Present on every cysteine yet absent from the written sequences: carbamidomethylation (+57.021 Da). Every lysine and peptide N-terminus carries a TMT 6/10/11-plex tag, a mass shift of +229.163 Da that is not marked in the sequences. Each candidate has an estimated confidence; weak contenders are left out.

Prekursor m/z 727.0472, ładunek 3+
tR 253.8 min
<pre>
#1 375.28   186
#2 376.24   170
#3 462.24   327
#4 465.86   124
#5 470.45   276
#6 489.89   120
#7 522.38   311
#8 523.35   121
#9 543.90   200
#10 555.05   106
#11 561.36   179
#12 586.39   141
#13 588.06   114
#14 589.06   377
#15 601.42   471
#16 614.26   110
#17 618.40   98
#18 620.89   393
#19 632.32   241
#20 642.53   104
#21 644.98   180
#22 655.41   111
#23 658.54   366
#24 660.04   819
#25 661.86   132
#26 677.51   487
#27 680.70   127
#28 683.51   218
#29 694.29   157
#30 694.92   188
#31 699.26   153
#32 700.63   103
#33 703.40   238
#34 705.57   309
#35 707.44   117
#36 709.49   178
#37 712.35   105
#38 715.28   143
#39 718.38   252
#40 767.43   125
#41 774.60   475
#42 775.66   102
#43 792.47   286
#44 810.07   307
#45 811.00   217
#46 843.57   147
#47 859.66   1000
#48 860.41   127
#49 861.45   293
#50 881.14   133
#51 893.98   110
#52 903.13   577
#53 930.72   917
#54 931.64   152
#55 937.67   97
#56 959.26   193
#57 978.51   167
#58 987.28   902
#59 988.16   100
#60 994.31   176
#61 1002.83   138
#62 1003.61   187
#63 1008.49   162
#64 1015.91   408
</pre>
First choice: FQISPQLQFSPEEVLGM
Confidence in the match: 0.90
Could also be: none close
PTMs: only the fixed ones | Formula: C97[13C]4H156N21[15N]O29S | Calculated monoisotopic mass: 2178.1234 Da | Precursor error: -1.7 ppm | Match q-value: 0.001 | Order not shown by the fragments: F1-S4, P5-F9, V14-L15
Ion assignments:
930.72  b6 or b14^2
987.28  b15^2
660.04  b9^2
677.51  y6
774.60  y7
1015.91  b16^2
705.57  b4
881.14  b13^2
775.66  y7 13C

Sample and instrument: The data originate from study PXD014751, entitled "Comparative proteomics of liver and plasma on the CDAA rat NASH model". The origin of the sample is Rattus norvegicus. Sample conditions: strain: Han Wistar (RjHan:WI); time: 12 weeks on diet; diet: CDAA and CSAA animals mixed in one TMT plex. The digestion used trypsin. Recorded with CID fragmentation (instrument: Orbitrap Fusion Lumos). MS2 resolution: low (0.5 m/z tolerance).